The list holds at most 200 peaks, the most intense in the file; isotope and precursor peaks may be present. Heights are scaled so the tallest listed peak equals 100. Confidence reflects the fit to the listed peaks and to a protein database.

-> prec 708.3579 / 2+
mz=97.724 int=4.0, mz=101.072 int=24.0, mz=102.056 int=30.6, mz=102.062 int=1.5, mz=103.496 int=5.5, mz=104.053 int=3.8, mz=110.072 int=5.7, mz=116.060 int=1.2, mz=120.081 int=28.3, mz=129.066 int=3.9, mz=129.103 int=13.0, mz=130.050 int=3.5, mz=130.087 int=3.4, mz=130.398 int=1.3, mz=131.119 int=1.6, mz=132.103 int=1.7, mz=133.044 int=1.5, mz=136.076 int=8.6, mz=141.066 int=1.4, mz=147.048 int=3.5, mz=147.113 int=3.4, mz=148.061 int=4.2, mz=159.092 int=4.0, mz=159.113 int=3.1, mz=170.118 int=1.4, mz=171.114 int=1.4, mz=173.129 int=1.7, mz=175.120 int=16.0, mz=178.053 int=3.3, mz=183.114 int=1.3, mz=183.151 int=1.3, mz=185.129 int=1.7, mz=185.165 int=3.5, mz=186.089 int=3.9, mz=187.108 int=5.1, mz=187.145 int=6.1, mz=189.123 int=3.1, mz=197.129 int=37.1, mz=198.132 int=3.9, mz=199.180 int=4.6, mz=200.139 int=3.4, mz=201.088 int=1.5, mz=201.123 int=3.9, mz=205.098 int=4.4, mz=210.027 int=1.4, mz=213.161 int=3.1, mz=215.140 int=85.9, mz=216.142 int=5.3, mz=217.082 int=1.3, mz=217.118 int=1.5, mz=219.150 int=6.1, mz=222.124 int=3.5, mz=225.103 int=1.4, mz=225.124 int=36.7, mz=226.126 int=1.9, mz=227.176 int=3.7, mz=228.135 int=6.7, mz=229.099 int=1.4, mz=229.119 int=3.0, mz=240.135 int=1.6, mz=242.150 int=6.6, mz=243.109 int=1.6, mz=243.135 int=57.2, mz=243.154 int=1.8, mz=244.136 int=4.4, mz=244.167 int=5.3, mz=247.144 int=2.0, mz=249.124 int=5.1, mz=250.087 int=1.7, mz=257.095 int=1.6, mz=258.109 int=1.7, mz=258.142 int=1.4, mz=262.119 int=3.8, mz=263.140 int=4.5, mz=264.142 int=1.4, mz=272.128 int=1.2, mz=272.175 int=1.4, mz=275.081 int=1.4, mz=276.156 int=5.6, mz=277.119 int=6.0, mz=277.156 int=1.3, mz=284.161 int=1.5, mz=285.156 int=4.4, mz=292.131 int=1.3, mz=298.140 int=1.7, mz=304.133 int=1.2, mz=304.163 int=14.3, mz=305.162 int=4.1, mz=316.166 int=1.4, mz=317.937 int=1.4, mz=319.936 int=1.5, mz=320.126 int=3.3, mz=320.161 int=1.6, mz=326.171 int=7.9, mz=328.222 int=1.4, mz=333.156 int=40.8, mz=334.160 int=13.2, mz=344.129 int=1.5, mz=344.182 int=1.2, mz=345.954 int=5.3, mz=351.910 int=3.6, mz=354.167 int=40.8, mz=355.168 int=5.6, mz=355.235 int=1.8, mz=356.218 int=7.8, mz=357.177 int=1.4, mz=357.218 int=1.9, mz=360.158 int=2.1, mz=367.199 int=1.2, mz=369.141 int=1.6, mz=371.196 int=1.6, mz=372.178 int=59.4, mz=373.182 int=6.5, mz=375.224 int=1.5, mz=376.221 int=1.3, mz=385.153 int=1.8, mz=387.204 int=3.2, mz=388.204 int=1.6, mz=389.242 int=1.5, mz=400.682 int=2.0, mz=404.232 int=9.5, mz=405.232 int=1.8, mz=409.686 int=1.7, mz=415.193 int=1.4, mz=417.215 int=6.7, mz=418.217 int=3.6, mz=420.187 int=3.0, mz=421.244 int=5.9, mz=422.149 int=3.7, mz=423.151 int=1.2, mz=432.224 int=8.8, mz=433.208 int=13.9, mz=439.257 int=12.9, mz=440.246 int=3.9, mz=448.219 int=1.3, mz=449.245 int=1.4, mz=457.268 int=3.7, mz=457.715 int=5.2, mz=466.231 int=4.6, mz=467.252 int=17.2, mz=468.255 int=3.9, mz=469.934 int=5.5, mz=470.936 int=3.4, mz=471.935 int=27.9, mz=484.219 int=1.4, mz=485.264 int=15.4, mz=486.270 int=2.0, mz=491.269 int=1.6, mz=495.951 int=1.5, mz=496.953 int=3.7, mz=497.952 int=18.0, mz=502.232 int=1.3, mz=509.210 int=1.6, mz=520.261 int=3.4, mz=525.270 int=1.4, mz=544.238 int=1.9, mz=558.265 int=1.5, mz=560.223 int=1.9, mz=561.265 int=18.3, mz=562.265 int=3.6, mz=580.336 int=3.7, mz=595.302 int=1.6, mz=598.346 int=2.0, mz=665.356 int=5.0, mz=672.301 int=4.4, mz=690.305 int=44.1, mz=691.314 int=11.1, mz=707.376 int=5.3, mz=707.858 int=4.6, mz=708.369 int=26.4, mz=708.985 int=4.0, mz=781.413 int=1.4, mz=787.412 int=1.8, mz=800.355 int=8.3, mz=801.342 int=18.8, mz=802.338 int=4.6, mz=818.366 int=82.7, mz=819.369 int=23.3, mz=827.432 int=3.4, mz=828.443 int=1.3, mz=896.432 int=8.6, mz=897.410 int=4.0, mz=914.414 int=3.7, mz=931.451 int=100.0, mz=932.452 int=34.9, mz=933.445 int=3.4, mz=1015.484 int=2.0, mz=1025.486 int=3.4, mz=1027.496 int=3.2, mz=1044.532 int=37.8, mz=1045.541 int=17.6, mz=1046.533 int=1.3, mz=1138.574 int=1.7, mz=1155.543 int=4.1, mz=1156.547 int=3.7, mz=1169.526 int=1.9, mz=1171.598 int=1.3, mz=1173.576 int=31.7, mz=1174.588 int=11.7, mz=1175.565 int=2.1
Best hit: ELEILQEQEER
Certainty: 99%
Mass error: +5.1 ppm
Share of listed intensity explained: 60%
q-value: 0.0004
Protein's organism: Nematostella vectensis
Observed mass: 1414.701 Da
Termini: one end was not made by the enzyme
Explained peaks:
101.072  Q immonium
102.056  a(1)
175.120  y(1)
199.180  int(IL-CO)
215.140  a(2)
216.142  a(2) isotope
225.124  b(2)-H2O
226.126  b(2)-H2O isotope
227.176  int(IL)
242.150  int(LQ)
243.135  b(2)
243.154  int(LQ) isotope
244.136  b(2) isotope
258.109  int(QE)
304.163  y(2)
344.182  a(3)
354.167  b(3)-H2O
355.168  b(3)-H2O isotope
355.235  int(ILQ)
356.218  int(LEI)
357.218  int(LEI) isotope
371.196  int(LQE)
372.178  b(3)
373.182  b(3) isotope
400.682  y(6)-H2O++
409.686  y(6)++
415.193  y(3)-H2O
433.208  y(3)
457.268  a(4)
457.715  y(7)-NH3++
466.231  y(7)++
467.252  b(4)-H2O
468.255  b(4)-H2O isotope
485.264  b(4)
486.270  b(4) isotope
544.238  y(4)-NH3
561.265  y(4)
562.265  y(4) isotope
580.336  b(5)-H2O
598.346  b(5)
672.301  y(5)-H2O
690.305  y(5)
691.314  y(5) isotope
800.355  y(6)-H2O
801.342  y(6)-NH3
802.338  y(6)-NH3 isotope
818.366  y(6)
819.369  y(6) isotope
931.451  y(7)
932.452  y(7) isotope
1044.532  y(8)
1045.541  y(8) isotope
1173.576  y(9)
1174.588  y(9) isotope

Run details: The biological source of the sample is Nematostella vectensis. The study asks how abiotic stress affects venom (toxin) production in the sea anemone Nematostella vectensis from populations along a latitudinal cline. For proteomics, female polyps from a Massachusetts and a North Carolina population were exposed to a combined stress (heat, salinity, UV) or kept at control conditions, and their proteomes were compared by label-free quantification, with control and stress samples run in pairs and technical triplicates. Sample details: material: whole polyps (3 females pooled); strain: North Carolina population; treatment: control (20 °C, normal conditions). The protease here was trypsin. Mass spectrometer Q Exactive, fragmentation HCD.